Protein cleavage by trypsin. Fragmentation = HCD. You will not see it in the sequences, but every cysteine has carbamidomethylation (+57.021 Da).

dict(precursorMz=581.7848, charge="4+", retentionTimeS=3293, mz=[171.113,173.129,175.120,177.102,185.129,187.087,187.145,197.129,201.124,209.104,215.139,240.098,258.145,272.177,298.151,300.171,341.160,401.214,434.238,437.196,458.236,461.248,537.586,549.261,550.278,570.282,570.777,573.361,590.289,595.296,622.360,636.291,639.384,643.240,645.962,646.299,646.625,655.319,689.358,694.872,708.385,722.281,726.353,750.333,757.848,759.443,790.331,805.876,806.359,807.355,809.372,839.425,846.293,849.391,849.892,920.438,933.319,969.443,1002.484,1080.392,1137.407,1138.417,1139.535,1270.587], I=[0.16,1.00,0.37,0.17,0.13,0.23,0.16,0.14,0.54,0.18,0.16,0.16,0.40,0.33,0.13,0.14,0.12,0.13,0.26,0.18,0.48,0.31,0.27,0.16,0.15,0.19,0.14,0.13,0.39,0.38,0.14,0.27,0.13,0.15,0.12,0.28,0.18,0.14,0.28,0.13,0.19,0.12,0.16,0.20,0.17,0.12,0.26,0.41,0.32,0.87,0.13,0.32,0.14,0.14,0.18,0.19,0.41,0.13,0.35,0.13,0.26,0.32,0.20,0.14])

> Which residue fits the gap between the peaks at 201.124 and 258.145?
The residue matching the gap of 57.021 is glycine (G), residue mass 57.021.

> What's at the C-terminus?
Arginine, symbol R.

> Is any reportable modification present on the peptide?
None.

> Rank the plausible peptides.
SLGIQQSPGWMHYMIHGPER (0.99)

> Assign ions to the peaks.
a2 173.129, y1 175.120, b2 201.124, b3 258.145, y5(2+) 298.151, internal PGW 341.160, y3 401.214, y4 458.236, y13(3+) 537.586, y9(2+) 570.282, y5 595.296, y6 708.385, y13(2+) 805.876, y7 839.425, y14(2+) 849.391, y14(2+) M+1 849.892, y8 1002.484, y9 1139.535, y10 1270.587
Probable co-eluting peptide: HAPMISDETWAIIEK (3+, m/z 580.96): b2 209.104, b4 437.196, b5 550.278, y5 573.361, y6 759.443